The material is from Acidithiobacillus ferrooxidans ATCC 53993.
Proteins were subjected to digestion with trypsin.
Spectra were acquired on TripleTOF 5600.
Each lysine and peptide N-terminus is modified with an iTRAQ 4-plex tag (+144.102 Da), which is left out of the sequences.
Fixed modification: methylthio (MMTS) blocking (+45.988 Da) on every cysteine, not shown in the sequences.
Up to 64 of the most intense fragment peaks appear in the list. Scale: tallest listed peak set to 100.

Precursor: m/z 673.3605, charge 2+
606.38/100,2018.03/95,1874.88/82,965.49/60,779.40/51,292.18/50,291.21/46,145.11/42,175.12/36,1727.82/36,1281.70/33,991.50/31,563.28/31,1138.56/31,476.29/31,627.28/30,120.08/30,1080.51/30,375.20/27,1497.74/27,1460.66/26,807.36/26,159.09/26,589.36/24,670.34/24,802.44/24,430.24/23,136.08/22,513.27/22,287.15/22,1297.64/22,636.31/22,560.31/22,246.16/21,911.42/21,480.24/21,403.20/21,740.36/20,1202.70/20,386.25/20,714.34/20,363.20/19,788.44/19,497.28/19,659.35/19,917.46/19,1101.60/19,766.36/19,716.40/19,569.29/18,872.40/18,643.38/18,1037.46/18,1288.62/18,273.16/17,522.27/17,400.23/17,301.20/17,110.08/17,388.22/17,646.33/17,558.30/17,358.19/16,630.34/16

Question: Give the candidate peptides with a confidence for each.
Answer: {"FGMM[Oxidation]IPAFK": 0.95}

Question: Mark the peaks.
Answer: 120.08 [F immonium], 291.21 [y1], 292.18 [b1], 480.24 [b3], 589.36 [y4-17], 606.38 [y4], 627.28 [b4], 740.36 [b5]

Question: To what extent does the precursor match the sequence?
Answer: Calculated m/z 673.3662 implies an error of -8.4 ppm.

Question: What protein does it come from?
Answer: Sulfide-quinone reductase (AFE_1792, B7JBP8), residues 257 to 265.

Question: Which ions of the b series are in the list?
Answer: b1, b3, b4 and b5.

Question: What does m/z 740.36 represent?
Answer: The signal at m/z 740.36 corresponds to b5, namely the first 5 residues (FGMMI), charge 1+.